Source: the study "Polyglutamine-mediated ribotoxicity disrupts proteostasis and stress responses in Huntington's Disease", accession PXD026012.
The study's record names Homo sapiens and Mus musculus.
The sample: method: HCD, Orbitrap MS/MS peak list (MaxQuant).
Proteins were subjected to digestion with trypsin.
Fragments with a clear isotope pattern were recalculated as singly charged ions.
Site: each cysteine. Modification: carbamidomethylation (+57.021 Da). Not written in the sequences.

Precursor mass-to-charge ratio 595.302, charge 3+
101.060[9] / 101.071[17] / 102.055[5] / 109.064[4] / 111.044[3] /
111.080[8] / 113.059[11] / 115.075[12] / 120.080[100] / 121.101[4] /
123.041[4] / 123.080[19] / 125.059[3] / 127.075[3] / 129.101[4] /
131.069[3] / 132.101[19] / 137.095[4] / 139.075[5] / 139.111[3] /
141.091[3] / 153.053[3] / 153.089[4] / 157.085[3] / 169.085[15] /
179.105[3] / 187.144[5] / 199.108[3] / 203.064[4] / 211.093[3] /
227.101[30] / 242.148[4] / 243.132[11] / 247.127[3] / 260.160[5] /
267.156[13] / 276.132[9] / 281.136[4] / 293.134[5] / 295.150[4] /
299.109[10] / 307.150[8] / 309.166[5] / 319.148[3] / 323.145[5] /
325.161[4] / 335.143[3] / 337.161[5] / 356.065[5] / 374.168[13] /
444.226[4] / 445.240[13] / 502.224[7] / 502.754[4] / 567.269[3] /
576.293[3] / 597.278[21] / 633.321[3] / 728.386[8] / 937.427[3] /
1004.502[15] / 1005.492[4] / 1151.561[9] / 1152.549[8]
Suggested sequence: LTGKDVNFEFPEFQL (90%)
Modifications: none | Monoisotopic mass: 1782.8829 Da | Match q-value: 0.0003 | Observed mass: 1782.884 Da | Residues the ladder does not order: L1-N7, F8-E9, P11-F13
What each peak is:
y1+ +L	132.101
y2+ +Q	260.160
y5+ +PEF	633.321
b7+	728.386
b9+ +FE	1004.502
b9++	502.754
b10+ +F	1151.561
b10++	576.293
y2-H2O+	242.148
y2-NH3+	243.132
a2+	187.144
EFP internal	374.168
PEFQ internal	502.224
Q immonium	101.071
E immonium	102.055
F immonium	120.080